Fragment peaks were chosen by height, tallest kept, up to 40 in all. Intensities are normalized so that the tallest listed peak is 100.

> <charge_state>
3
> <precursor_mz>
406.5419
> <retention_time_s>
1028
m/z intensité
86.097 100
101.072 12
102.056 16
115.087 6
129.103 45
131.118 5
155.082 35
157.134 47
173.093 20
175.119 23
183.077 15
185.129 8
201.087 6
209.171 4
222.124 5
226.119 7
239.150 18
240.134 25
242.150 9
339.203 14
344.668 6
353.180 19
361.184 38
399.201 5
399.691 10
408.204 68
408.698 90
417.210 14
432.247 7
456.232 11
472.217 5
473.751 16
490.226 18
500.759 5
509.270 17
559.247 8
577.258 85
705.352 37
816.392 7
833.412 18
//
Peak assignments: 175.119 [y1 +R], 361.184 [y3 +GE], 490.226 [y4 +E], 577.258 [y5 +S], 705.352 [y6 +K], 353.180 [y6 2+], 833.412 [y7 +Q], 417.210 [y7 2+], 473.751 [y8 2+ +I], 509.270 [y9 2+ +A], 201.087 [b2 +EA], 472.217 [y4-H2O], 559.247 [y5-H2O], 344.668 [y6-NH3 2+], 816.392 [y7-NH3], 408.204 [y7-H2O 2+], 408.698 [y7-NH3 2+], 500.759 [y9-NH3 2+], 183.077 [b2-H2O], 102.056 [a1], 173.093 [a2], 157.134 [internal AI-CO], 185.129 [internal AI], 242.150 [internal IQ], 86.097 [imm(L/I)], 101.072 [imm(Q)]
First choice: EAAIQKSEGER (confidence 0.99)
Modifications: none; Precursor mass error: -0.7 ppm; Cleavages seen: 8 of 10; Precursor neutral mass: 1216.604 Da

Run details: The biological source of the sample is Burkholderia sp. H5.7(2011). Conditions of this sample: strain: SRS-46; genome: SAMN08567954; material: cells; treatment: uranyl nitrate; dose: 1000 µM uranium; time: 1 day; medium: 4 M medium with 0.04% yeast extract. Peptides were generated by digestion with trypsin. Acquired on Q Exactive.